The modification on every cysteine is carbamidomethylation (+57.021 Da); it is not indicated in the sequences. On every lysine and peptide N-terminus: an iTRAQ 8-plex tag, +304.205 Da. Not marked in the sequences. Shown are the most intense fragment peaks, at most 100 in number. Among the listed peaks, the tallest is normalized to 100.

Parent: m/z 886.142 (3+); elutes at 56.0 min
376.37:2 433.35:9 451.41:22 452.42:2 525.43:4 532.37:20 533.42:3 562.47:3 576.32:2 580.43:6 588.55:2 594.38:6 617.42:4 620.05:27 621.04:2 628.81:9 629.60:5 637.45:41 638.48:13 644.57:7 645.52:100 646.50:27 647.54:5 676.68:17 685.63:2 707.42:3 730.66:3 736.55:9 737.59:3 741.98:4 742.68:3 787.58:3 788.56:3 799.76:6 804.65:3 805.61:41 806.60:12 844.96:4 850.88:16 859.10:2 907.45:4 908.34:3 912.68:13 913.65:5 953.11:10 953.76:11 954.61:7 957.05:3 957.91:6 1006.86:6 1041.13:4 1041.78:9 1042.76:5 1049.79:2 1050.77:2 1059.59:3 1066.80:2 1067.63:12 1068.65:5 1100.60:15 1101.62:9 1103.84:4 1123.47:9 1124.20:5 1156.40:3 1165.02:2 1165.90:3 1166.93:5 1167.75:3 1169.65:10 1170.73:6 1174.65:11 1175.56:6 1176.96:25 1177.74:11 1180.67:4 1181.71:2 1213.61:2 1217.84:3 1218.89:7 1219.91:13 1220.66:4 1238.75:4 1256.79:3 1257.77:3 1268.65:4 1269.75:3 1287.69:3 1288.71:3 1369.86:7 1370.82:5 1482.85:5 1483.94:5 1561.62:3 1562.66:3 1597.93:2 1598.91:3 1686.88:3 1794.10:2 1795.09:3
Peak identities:
451.41  y1 +K
580.43  y2 +E
637.45  y3 +G
736.55  y4 +V
1059.59  y6 +M[Dioxidation]C
1174.65  y7 +D
1287.69  y8 +L
433.35  b1 +Q
532.37  b2 +V
645.52  b3 +I
912.68  b6 +PGL
1041.78  b7 +E
1169.65  b8 +Q
1256.79  b9 +S
628.81  b9(2+)
1369.86  b10 +L
685.63  b10(2+)
741.98  b11(2+) +L
562.47  y2-H2O
1238.75  b9-H2O
620.05  b9-H2O(2+)
676.68  b10-H2O(2+)
617.42  a3
452.42  y1 13C
533.42  b2 13C
638.48  y3 13C
646.50  b3 13C
737.59  y4 13C
913.65  b6 13C
1042.76  b7 13C
1170.73  b8 13C
1175.56  y7 13C
1257.77  b9 13C
1288.71  y8 13C
1370.82  b10 13C
Best match: QVIPGLEQSLLDM[Dioxidation]CVGEK
ID confidence: high
Runners-up: n/a
Formula: C100[13C]14H194N28[15N]2O37S2
Cleavages seen: 14 of 17
Protein match: peptidylprolyl isomerase (Fkbp11, A6KCA2)
Location: 91-108
Order not fixed by the main ion series: P4-L6, M13-C14

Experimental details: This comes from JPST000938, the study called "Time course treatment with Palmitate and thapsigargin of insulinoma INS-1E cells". Species: Rattus rattus. Sample conditions: material: INS-1E insulinoma cells; strain: INS-1E. Digested with trypsin. Mass spectrometer LTQ Orbitrap Velos, fragmentation CID. Fragment tolerance: 0.5 m/z.